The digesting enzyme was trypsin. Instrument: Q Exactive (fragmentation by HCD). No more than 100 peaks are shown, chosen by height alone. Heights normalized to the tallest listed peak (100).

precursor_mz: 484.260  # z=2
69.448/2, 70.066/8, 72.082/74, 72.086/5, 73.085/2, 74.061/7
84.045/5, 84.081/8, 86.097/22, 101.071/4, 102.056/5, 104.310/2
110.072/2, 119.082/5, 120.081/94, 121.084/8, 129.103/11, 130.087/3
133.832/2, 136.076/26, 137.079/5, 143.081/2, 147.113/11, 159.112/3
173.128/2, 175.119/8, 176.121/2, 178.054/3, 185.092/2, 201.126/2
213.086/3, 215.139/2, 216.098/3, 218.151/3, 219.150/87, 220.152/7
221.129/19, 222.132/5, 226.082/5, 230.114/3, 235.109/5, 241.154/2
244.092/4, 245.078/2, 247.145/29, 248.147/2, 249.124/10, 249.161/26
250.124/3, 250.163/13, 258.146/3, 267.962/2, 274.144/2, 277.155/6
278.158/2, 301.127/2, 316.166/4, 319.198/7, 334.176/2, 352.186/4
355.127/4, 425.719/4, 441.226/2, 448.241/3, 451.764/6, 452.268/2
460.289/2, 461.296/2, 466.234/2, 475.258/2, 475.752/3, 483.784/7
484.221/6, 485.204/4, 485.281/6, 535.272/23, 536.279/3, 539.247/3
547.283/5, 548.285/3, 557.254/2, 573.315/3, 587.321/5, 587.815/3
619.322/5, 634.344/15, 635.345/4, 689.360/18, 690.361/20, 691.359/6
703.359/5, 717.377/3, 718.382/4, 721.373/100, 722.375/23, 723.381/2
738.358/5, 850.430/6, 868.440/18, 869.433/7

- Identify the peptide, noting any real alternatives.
  VFSVSETAK, probability 99%

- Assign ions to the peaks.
  147.113  y1
218.151  y2
319.198  y3
448.241  y4
535.272  y5
634.344  y6
721.373  y7
868.440  y8
247.145  b2
334.176  b3
129.103  y1-H2O
130.087  y1-NH3
201.126  y2-NH3
703.359  y7-H2O
352.186  y7-H2O 2+
850.430  y8-H2O
425.719  y8-H2O 2+
316.166  b3-H2O
219.150  a2
475.258  precursor-H2O 2+
235.109  FS internal
72.082  immonium V
74.061  immonium T
84.045  immonium E-H2O
84.081  immonium K-NH3
102.056  immonium E
120.081  immonium F
73.085  immonium V isotope
121.084  immonium F isotope
220.152  a2 isotope
248.147  b2 isotope
536.279  y5 isotope
635.345  y6 isotope
722.375  y7 isotope
723.381  y7 2nd isotope

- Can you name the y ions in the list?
  y1, y2, y3, y4, y5, y6, y7 and y8.

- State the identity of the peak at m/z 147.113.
  Ion y1 is the peak at m/z 147.113: the last residue (K), charge 1+.